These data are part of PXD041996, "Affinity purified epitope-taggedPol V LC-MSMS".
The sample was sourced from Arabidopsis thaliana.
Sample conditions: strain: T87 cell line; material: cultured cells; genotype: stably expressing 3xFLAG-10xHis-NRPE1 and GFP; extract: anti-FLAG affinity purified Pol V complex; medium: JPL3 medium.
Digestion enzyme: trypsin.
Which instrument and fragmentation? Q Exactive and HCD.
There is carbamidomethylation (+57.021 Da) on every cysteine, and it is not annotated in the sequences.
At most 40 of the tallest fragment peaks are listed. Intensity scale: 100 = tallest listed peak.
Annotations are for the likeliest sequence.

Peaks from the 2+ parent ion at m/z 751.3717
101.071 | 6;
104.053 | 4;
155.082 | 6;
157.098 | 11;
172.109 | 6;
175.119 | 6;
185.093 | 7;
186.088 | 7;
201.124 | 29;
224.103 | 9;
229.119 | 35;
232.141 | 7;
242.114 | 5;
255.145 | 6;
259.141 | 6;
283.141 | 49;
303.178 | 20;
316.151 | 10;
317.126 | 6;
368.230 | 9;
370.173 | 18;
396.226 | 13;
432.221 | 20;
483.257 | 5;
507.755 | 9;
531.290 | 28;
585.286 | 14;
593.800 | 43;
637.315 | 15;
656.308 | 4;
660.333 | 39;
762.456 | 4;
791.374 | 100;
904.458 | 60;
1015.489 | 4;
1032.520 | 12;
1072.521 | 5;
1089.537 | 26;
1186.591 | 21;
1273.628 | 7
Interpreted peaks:
y1 175.119
y2 232.141
y3 303.178
y4 432.221
y5 531.290
y6 660.333
y7 791.374
y8 904.458
y9 1032.520
y10 1089.537
y11 1186.591
y11++ 593.800
y12 1273.628
y12++ 637.315
b2 229.119
b3 316.151
y9-NH3 1015.489
y9-H2O++ 507.755
y10-NH3 1072.521
y11-NH3++ 585.286
a2 201.124
internal PG 155.082
internal SP-CO 157.098
internal SP 185.093
internal GQ 186.088
internal SPG-H2O 224.103
internal SPG 242.114
internal PGQ 283.141
internal SPGQ 370.173
internal PGQI 396.226
internal PGQIME 656.308
imm. Q 101.071
imm. M 104.053
Candidate: VESPGQIMEVEAGR, 99%
Calculated mass: 1500.7242 Da
Precursor error: +3.1 ppm
Matched intensity: 94%
Bonds covered: 12 of 13
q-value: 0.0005
Observed mass: 1500.729 Da
Cleavage: one end was not made by the enzyme
Residues whose order the peaks leave open: V1-E2